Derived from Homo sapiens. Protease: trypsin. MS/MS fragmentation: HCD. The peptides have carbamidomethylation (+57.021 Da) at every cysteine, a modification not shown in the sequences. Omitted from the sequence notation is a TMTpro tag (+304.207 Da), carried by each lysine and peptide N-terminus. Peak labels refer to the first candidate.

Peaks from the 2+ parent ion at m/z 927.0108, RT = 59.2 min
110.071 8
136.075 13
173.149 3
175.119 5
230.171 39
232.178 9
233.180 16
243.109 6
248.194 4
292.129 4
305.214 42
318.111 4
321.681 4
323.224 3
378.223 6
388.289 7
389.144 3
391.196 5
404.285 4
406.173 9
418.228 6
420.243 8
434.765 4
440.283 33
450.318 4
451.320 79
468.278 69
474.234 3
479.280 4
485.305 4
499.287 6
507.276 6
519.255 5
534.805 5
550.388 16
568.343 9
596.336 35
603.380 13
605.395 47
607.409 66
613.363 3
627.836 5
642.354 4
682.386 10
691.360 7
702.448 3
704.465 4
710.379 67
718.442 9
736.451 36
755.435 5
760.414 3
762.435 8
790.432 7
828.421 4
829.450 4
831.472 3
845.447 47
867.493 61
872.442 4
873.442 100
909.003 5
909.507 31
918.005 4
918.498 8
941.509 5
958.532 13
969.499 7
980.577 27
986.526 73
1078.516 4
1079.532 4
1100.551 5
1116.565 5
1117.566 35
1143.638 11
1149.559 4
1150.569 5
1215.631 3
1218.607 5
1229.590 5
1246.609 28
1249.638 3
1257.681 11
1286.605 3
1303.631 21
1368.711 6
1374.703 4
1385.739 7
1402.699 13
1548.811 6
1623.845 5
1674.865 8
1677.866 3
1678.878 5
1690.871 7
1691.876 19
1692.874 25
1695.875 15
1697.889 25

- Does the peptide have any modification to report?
  No, none.

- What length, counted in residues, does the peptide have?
  A total of 10 residues.

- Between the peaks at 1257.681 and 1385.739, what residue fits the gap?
  A gap of 128.058 fits glutamine (Q), residue mass 128.059.

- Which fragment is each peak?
  136.075 Y immonium
243.109 int. QN
305.214 tag ion
318.111 int. MEG
391.196 int. NYI
406.173 int. QNY
440.283 a1
451.320 y1
468.278 b1
519.255 int. QNYI
550.388 y2
568.343 a2
596.336 b2
607.409 y3
682.386 a3
710.379 b3
718.442 y4-H2O
736.451 y4
845.447 a4
867.493 y5
873.442 b4
918.005 p-H2O 2+
918.498 p-NH3 2+
958.532 a5
969.499 b5-NH3
980.577 y6
986.526 b5
1117.566 b6
1143.638 y7
1218.607 a7
1229.590 b7-NH3
1246.609 b7
1257.681 y8
1286.605 b8-NH3
1303.631 b8
1368.711 y9-NH3
1374.703 a9
1385.739 y9
1402.699 b9

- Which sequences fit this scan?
  YQNYIMEGVK (prob. 0.99)

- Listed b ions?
  b1, b2, b3, b4, b5, b6, b7, b8 and b9.